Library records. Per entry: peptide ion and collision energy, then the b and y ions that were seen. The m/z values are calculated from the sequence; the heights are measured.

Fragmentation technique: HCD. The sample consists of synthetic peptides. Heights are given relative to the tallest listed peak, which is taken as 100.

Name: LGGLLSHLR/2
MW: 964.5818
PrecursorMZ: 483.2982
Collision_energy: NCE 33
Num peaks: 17
171.113 24 b2+
175.119 37 y1+
228.134 60 b3+
256.651 3 y4++
288.203 10 y2+
313.193 12 y5++
341.218 15 b4+
369.735 5 y6++
398.245 17 y7++
425.262 21 y3+
426.756 31 y8++
512.294 96 y4+
625.378 100 y5+
678.393 5 b7+
738.462 8 y6+
795.484 41 y7+
852.505 87 y8+

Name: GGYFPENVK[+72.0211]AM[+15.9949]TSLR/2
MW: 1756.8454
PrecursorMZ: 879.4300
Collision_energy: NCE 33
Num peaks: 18
175.119 30 y1+
278.114 100 b3+
288.203 6 y2+
375.235 15 y3+
425.182 6 b4+
476.283 16 y4+
554.295 3 y9++
623.318 15 y5+
667.343 35 y11++
694.355 43 y6+
740.877 8 y12++
864.389 3 b8+
894.471 71 y7+
993.540 19 y8+
1107.583 34 y9+
1236.625 20 y10+
1333.678 87 y11+
1480.746 3 y12+

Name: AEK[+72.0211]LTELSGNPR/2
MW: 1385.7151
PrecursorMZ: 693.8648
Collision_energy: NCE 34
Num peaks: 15
175.119 35 y1+
201.087 6 b2+
272.172 15 y2+
386.215 2 y3+
401.203 63 b3+
443.236 14 y4+
514.287 2 b4+
530.268 31 y5+
558.283 2 b10++
643.352 35 y6+
772.395 36 y7+
873.442 100 y8+
944.494 6 b8+
986.527 68 y9+
1186.643 14 y10+

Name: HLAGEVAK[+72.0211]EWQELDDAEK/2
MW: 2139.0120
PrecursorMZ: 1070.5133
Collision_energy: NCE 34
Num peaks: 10
147.113 100 y1+
251.150 91 b2+
347.193 22 y3+
508.251 38 b5+
878.473 32 b8+
1007.516 29 b9+
1133.511 30 y9+
1462.670 64 y11+
1533.707 24 y12+
1889.876 26 y16+

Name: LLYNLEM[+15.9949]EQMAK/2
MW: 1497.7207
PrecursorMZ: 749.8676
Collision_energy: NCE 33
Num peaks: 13
147.113 85 y1+
218.150 21 y2+
227.175 100 b2+
349.190 24 y3+
390.239 12 b3+
477.249 19 y4+
504.282 11 b4+
606.292 19 y5+
753.327 31 y6+
882.370 74 y7+
995.454 40 y8+
1109.497 35 y9+
1272.560 42 y10+